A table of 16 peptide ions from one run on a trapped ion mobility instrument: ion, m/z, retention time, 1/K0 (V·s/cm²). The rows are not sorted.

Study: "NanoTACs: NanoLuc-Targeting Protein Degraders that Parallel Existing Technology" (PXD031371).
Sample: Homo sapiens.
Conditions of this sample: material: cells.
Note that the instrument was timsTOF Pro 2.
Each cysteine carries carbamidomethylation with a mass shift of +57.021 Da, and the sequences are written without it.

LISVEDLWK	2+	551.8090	95.6	0.850
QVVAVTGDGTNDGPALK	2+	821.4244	57.6	1.022
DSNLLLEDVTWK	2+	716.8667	97.6	0.961
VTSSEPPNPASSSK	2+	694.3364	35.6	0.925
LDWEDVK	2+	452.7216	63.4	0.777
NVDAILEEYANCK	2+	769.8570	86.7	1.041
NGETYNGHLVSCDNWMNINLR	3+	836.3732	89.2	0.922
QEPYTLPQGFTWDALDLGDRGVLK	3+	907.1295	106.4	1.043
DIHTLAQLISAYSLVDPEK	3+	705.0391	111.4	0.952
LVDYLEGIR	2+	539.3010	79.6	0.858
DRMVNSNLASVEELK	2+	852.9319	68.9	1.056
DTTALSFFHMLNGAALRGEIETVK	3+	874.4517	106.5	1.072
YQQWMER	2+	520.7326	46.7	0.856
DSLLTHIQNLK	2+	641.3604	76.9	0.954
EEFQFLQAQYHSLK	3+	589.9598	81.9	0.869
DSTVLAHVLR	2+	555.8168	62.1	0.894